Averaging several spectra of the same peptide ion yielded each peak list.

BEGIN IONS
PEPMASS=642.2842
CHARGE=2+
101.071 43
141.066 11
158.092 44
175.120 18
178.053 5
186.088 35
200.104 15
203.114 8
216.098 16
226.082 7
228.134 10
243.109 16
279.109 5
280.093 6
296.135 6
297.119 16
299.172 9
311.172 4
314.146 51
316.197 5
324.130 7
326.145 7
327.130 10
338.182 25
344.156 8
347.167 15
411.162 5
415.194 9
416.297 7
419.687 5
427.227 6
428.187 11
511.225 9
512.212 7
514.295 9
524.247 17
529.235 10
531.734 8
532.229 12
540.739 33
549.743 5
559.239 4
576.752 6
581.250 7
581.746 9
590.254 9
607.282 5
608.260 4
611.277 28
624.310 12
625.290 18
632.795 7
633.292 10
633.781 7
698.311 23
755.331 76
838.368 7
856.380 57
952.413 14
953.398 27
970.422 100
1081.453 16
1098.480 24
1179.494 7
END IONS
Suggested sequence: NAQNTGSSGEYR (99%)
Formula: C50H78N18O22; Calculated mass: 1282.5538 Da; Intensity explained: 77%; Stretches of unproven order: N1-A2, G9-E10
Peak annotations:
ion	m/z
y1 +R	175.120
y2 +Y	338.182
y4 +GE	524.247
y5 +S	611.277
y6 +S	698.311
y7 +G	755.331
y8 +T	856.380
y9 +N	970.422
y10 +Q	1098.480
y10++	549.743
b2 +NA	186.088
b3 +Q	314.146
b4 +N	428.187
b5 +T	529.235
y8-H2O	838.368
y8-H2O++	419.687
y9-H2O	952.413
y9-NH3	953.398
y10-NH3	1081.453
y10-H2O++	540.739
y11-NH3++	576.752
b3-H2O	296.135
b3-NH3	297.119
b4-NH3	411.162
b5-H2O	511.225
b5-NH3	512.212
a2	158.092
internal AQ	200.104
internal NT	216.098
internal QN	243.109
internal QNT-H2O	326.145
internal QNT	344.156
internal AQNT	415.194
immonium Q	101.071

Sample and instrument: The sample material stems from Escherichia coli. Peptide fragmentation: HCD.